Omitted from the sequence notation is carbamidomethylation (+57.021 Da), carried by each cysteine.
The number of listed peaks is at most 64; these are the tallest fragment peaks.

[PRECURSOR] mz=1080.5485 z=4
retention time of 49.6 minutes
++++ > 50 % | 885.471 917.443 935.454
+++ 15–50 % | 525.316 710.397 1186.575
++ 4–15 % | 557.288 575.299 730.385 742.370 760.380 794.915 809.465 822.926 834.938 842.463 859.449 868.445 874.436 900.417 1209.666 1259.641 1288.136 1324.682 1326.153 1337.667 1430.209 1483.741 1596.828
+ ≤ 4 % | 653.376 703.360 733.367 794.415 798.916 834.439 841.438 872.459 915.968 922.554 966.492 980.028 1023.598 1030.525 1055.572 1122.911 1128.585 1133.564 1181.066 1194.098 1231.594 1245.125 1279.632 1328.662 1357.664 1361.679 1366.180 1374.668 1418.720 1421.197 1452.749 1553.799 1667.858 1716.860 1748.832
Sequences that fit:
* LLQDSLGGNSHTLM(ox)IACVSPADSNLEETLNTLRYADRAR isolated at M+1, tentative
Observed mass: 4318.165 Da (M+1 peak)
Assigned peaks: 557.29 (b5+), 742.37 (b14++), 1596.83 (b15+), 1483.74 (b14+), 1326.15 (y23++), 834.94 (b16++ M+1), 834.44 (b16++), 1667.86 (b16+), 798.92 (b15++), 1361.68 (y24++), 733.37 (y6-H2O+)

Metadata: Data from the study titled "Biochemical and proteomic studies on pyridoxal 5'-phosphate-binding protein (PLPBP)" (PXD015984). Taxon: Homo sapiens. The sample: treatment: DSSO cross-linking. The sample was digested using trypsin. Spectra were acquired by CID fragmentation; the instrument was Orbitrap Fusion ETD.